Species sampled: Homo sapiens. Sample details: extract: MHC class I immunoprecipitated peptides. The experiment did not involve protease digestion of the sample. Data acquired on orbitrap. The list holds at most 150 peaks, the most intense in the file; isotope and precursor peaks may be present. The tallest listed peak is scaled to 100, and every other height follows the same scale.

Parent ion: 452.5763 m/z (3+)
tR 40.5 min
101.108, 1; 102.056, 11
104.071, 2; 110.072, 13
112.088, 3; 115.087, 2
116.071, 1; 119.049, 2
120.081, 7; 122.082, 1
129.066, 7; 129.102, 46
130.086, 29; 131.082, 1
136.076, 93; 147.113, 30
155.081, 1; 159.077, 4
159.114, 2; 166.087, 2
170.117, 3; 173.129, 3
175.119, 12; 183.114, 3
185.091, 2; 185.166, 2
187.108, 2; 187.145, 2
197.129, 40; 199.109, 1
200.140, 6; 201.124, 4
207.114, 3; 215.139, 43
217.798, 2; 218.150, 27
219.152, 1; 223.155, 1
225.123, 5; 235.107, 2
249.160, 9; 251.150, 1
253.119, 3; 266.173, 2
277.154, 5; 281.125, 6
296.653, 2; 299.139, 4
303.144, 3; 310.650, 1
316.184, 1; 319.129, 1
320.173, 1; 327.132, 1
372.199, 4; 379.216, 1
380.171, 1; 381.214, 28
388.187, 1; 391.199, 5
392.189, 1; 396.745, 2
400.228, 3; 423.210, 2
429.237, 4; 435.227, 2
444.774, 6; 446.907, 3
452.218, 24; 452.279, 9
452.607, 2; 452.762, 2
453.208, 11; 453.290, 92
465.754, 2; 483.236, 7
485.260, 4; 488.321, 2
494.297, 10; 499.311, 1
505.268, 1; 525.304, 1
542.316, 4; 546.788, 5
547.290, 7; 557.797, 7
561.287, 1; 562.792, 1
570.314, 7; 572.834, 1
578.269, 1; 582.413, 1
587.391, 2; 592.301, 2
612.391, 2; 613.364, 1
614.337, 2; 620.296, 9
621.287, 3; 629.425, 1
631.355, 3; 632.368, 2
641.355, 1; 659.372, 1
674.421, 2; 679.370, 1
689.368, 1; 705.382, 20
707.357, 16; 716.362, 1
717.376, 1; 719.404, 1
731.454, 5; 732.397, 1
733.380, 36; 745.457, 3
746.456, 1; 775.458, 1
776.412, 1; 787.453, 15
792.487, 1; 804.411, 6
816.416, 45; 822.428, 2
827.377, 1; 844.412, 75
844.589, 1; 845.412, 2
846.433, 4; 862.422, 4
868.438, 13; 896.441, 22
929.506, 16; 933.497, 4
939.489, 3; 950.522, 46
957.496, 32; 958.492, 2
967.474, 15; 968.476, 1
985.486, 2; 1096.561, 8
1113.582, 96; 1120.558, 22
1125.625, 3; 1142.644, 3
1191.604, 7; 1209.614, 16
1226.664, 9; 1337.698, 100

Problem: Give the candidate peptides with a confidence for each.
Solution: ELYYRHIYAK [99%]

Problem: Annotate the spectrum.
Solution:
* 1113.582 = y8
* 136.076 = Imm-Y
* 844.412 = b6-H2O
* 950.522 = y7
* 129.102 = y1-H2O
* 215.139 = a2
* 957.496 = b7-H2O
* 147.113 = y1
* 130.086 = y1-NH3
* 381.214 = y3
* 218.150 = y2
* 1120.558 = b8-H2O
* 707.357 = b5-H2O
* 1209.614 = b9
* 787.453 = y6
* 110.072 = Imm-H
* 102.056 = a1
* 494.297 = y4
* 1226.664 = y9
* 620.296 = internal-YYRH
* 249.160 = internal-LY-CO
* 1096.561 = y8-NH3
* 570.314 = internal-YRHI
* 1191.604 = b9-H2O
* 483.236 = internal-YYR
* 200.140 = y2-H2O
* 277.154 = internal-LY
* 225.123 = b2-H2O
* 201.124 = y2-NH3
* 862.422 = b6
* 933.497 = y7-NH3
* 299.139 = internal-YY-CO
* 112.088 = Imm-R-NH3
* 631.355 = y5
* 207.114 = internal-YA-CO
* 235.107 = internal-YA
* 845.412 = b6-H2O+i
* 958.492 = b7-H2O+i
* 223.155 = internal-HI-CO
* 320.173 = internal-YR
* 219.152 = y2+i
* 388.187 = b3-H2O
* 101.108 = Imm-K
* 251.150 = internal-HI
* 327.132 = internal-YY
* 316.184 = y5²⁺

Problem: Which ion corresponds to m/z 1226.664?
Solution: Ion: y9. m/z: 1226.664. Corresponds to the last 9 residues (LYYRHIYAK), charge 1+.

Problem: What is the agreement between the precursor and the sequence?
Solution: By calculation the m/z is 452.5751, which means an error of +2.7 ppm.

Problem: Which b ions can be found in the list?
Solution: b6 and b9.